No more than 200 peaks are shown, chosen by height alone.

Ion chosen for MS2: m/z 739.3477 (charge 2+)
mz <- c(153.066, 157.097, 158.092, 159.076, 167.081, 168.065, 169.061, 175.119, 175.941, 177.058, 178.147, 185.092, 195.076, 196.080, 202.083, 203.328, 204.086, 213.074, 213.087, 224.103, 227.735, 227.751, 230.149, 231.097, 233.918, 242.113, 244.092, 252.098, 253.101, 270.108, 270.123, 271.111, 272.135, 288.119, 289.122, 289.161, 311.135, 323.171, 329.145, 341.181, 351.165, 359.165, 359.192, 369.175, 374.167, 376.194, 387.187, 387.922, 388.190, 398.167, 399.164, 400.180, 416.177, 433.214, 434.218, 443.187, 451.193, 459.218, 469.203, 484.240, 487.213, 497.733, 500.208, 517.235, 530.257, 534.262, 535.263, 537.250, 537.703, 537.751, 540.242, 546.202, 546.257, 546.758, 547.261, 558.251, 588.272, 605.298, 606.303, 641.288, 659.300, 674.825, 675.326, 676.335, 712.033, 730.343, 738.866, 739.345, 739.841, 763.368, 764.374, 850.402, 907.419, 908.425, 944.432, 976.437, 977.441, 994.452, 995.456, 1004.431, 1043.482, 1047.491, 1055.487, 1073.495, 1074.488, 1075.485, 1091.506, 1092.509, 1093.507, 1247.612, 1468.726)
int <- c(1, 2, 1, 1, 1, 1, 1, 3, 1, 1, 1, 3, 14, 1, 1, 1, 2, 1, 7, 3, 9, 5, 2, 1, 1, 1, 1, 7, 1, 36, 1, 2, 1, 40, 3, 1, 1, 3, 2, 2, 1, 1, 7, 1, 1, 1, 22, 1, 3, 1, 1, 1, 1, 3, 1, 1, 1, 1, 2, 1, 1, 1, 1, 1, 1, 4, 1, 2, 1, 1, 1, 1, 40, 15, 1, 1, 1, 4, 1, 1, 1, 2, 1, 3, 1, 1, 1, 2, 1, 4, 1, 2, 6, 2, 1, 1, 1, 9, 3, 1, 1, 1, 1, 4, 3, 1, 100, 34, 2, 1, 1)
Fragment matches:
- y1, 175.119
- y2, 289.161
- y3, 376.194
- y4, 433.214
- y5, 534.262
- y6, 605.298
- y7, 676.335
- y8, 763.368
- y9, 850.402
- y10, 907.419
- y11, 994.452
- y11++, 497.733
- y12, 1091.506
- y12++, 546.257
- y15++, 674.825
- b2, 231.097
- b3, 288.119
- b4, 387.187
- b5, 484.240
- b11, 944.432
- y1-NH3, 158.092
- y2-NH3, 272.135
- y3-NH3, 359.165
- y5-NH3, 517.235
- y6-NH3, 588.272
- y11-H2O, 976.437
- y12-H2O, 1073.495
- y12-H2O++, 537.250
- b2-H2O, 213.087
- b3-H2O, 270.108
- b4-H2O, 369.175
- a4, 359.192
- precursor-H2O++, 730.343
- precursor++, 739.345
- int GV, 157.097
- int TG, 159.076
- int PS-H2O, 167.081
- int PS, 185.092
- int SN, 202.083
- int PSG-H2O, 224.103
- int PSG, 242.113
- int PSGS, 329.145
- int GVPS, 341.181
- int PSGSS, 416.177
- int PSGSSA, 487.213
- b3-H2O M+1, 271.111
- b3 M+1, 289.122
- b4 M+1, 388.190
- y4 M+1, 434.218
- y5 M+1, 535.263
- y12-H2O++ M+1, 537.751
- y12++ M+1, 546.758
- y12++ M+2, 547.261
- y6 M+1, 606.303
- y15++ M+1, 675.326
- precursor++ M+1, 739.841
- y8 M+1, 764.374
- y10 M+1, 908.425
- y11-H2O M+1, 977.441
- y11 M+1, 995.456
- y12 M+1, 1092.509
- y12 M+2, 1093.507
First choice: (+42.01)-STGVPSGSSAATGSNR
Conf.: confident, 99%
Share of listed intensity explained: 85%
Bonds covered: 15 of 15
Observed mass: 1476.681 Da

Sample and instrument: Cleaved with trypsin. The fragments were produced by HCD.